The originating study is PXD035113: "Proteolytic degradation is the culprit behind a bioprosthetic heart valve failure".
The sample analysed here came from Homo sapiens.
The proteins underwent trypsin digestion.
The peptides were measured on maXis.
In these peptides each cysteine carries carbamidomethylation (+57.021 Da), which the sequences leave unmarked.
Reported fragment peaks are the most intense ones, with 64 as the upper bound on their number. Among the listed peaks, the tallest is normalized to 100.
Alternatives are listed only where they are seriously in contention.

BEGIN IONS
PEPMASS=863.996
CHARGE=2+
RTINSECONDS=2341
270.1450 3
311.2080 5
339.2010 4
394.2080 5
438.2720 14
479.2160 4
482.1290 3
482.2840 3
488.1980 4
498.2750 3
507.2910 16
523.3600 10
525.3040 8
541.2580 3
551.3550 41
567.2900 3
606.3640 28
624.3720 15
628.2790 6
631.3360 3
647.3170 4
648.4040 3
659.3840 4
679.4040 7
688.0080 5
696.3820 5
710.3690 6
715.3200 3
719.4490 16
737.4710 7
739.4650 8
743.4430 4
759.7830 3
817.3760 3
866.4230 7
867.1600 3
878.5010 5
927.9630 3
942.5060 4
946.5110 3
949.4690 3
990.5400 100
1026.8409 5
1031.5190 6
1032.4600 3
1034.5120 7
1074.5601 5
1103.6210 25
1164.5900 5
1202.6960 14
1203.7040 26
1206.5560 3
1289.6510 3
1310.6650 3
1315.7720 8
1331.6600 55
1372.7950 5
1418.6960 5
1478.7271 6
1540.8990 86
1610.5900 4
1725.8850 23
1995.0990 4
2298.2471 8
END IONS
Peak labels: 659.3840 [y6], 990.5400 [y9], 1103.6210 [y10], 1202.6960 [y11], 1315.7720 [y12], 1372.7950 [y13], 1540.8990 [y15], 525.3040 [b6], 624.3720 [b7], 394.2080 [b5-H2O], 507.2910 [b6-H2O], 606.3640 [b7-H2O], 719.4490 [b8-H2O], 339.2010 [int PAGI], 438.2720 [int PAGIV], 551.3550 [int PAGIVI]
ID: SVPAGIVIPSFQALTAR - 0.90
PTMs: none
Theoretical neutral mass: 1725.9778 Da
Intensity explained: 56%
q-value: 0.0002